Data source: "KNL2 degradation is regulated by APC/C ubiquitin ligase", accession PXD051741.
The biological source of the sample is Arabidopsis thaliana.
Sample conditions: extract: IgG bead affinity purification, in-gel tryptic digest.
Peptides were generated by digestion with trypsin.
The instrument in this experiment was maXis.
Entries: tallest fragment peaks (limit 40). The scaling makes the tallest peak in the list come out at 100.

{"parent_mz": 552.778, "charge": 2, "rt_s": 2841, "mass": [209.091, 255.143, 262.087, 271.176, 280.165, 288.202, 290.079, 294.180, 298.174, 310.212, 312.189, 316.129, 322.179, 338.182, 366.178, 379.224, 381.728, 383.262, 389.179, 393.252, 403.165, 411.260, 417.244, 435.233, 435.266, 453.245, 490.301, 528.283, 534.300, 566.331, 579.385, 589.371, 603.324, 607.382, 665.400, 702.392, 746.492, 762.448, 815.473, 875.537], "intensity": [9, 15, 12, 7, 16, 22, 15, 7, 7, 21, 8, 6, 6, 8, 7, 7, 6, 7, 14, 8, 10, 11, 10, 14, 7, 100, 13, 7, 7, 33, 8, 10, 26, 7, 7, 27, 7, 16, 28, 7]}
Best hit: C(+57.02)ELVWEIR 99%
Mods: carbamidomethylation on C1; Monoisotopic mass: 1103.5434 Da; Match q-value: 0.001; Order not fixed by the main ion series: C1-E2, I7-R8
Ions assigned:
mz,ion
288.202,y2
417.244,y3
603.324,y4
702.392,y5
815.473,y6
290.079,b2
403.165,b3
271.176,y2-NH3
262.087,a2
528.283,int(ELVW)